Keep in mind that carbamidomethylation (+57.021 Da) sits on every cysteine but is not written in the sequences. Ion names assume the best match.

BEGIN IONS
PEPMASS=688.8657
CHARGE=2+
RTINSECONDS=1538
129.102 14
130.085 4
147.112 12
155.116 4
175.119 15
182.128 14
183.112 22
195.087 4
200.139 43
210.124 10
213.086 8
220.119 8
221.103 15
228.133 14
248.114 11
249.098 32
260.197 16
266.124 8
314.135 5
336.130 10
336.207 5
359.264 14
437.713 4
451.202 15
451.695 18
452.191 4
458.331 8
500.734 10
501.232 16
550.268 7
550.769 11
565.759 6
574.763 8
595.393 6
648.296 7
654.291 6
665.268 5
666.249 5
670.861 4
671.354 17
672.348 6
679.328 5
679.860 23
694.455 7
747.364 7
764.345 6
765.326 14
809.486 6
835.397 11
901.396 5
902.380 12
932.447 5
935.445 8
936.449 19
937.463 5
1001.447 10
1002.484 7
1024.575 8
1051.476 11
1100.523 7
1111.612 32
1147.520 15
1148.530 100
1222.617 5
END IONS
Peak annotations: 129.102 y1-H2O | 130.085 y1-NH3 | 147.112 y1 | 248.114 b2-H2O | 249.098 b2-NH3 | 260.197 y2 | 266.124 b2 | 336.130 b3-NH3 | 359.264 y3 | 451.202 b8-H2O^2+ | 451.695 b8-NH3^2+ | 458.331 y4 | 500.734 b9-H2O^2+ | 501.232 b9-NH3^2+ | 550.268 b10-H2O^2+ | 595.393 y5 | 665.268 b6-H2O | 666.249 b6-NH3 | 679.860 precursor-H2O^2+ | 694.455 y6 | 765.326 b7-NH3 | 809.486 y7 | 901.396 b8-H2O | 902.380 b8-NH3 | 1001.447 b9-NH3 | 1024.575 y9 | 1100.523 b10-NH3 | 1111.612 y10
Possible identities: {"QHSSQDVHVVLK": "99%"}
Modifications: none
Chemical formula: C59H97N19O19
Calculated mass: 1375.7208 Da
Share of listed intensity explained: 43%
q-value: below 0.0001
From protein: NSFL1 cofactor p47 (NSFL1C, Q9UNZ2)
Position in protein: 174-185
Taxon: Homo sapiens
Likely interfering peptide: QVPDTSVQETDR (2+, m/z 687.83): 175.119 y1 | 228.133 b2 | 648.296 y5 | 747.364 y6 | 935.445 y8 | 1147.520 y10

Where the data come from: The sample was taken from Homo sapiens. Cleaved with trypsin. Acquisition instrument: Orbitrap Fusion Lumos.